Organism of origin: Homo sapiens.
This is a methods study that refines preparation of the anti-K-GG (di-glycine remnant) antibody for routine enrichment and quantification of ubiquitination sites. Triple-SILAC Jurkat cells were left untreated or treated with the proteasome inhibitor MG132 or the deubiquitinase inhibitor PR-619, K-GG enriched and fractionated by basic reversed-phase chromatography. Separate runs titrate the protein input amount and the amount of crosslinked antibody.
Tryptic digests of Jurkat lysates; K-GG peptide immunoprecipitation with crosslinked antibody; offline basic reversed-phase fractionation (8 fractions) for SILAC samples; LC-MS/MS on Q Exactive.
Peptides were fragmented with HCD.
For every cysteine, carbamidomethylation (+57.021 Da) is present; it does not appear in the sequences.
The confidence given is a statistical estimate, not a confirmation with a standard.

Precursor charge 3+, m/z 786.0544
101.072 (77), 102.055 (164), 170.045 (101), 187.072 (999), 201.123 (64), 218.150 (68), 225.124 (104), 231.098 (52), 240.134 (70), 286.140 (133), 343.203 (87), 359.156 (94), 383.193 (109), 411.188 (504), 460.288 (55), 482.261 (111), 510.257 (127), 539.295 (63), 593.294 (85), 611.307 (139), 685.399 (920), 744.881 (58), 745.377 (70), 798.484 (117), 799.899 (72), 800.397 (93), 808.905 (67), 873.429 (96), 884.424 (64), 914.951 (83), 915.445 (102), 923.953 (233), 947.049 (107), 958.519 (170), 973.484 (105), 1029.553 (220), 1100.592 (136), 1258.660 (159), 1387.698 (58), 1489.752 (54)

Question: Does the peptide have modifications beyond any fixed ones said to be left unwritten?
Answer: Yes - cyclisation to pyroglutamate on the N-terminus.

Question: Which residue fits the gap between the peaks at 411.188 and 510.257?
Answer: The separation is 99.069, consistent with valine (V) at residue mass 99.068.

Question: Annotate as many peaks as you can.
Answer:
- y4, 460.288
- y6 +PQ, 685.399
- y6^2, 343.203
- y7 +I, 798.484
- y8 +C, 958.519
- y9 +A, 1029.553
- y10 +A, 1100.592
- y12 +GT, 1258.660
- y13 +E, 1387.698
- y14^2 +T, 744.881
- y15^2 +Q, 808.905
- y16^2 +E, 873.429
- y17^2 +T, 923.953
- y18^2 +V, 973.484
- b2 +(-17.03)-QL, 225.124
- b4 +GE, 411.188
- b5 +V, 510.257
- b6 +T, 611.307
- y15-H2O^2, 799.899
- y15-NH3^2, 800.397
- y17-H2O^2, 914.951
- y17-NH3^2, 915.445
- b6-H2O, 593.294
- a4, 383.193
- a5, 482.261
- int GE, 187.072
- int VT, 201.123
- int TE, 231.098
- int GEV, 286.140
- int TEQ, 359.156
- Imm-Q, 101.072
- Imm-E, 102.055
- y14^2 iso1, 745.377

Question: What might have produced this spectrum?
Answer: (-17.03)-QLGEVTEQTEGTAACIPQKAKN (confident)

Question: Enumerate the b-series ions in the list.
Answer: b2, b4, b5 and b6.

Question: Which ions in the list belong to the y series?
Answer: y4, y6, y7, y8, y9, y10, y12, y13, y14, y15, y16, y17 and y18.